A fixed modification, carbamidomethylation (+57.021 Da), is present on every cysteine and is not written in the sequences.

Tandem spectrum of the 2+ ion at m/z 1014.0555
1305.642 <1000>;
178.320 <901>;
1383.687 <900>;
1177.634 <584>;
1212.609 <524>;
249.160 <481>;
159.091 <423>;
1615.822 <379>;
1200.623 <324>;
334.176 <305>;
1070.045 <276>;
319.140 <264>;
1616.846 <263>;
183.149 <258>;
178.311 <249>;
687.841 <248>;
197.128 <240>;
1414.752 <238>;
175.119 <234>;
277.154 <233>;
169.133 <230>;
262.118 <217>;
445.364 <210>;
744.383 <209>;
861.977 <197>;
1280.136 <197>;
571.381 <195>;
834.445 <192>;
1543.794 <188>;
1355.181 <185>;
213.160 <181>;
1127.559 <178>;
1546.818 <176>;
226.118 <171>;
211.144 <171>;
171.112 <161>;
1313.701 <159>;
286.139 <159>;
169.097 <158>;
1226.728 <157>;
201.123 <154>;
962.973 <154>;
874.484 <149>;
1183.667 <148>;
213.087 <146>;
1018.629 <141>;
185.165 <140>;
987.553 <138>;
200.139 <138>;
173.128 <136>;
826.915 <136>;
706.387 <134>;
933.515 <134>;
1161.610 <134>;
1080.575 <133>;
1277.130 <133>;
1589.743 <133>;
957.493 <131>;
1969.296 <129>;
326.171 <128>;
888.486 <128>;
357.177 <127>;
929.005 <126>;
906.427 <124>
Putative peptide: VIASLETLNQELEALVER (prob. 90%)
Calculated monoisotopic mass: 2026.0946 Da
Intensity explained: 10%
Bond coverage: 6 of 17
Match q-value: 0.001
Peak assignments: 175.12 -> y1, 185.17 -> a2, 213.16 -> b2, 1200.62 -> y10, 1313.70 -> y11, 1414.75 -> y12, 1543.79 -> y13

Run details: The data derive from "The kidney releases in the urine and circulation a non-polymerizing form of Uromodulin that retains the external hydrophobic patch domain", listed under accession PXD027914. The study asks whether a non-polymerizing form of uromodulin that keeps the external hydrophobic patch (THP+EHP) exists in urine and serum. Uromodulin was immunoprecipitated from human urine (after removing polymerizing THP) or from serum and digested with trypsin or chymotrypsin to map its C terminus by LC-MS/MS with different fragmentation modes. Conditions of this sample: organism: Homo sapiens; method: Orbitrap Fusion Lumos, trypsin digest, EThcD. The protease here was trypsin. Fragmented using HCD.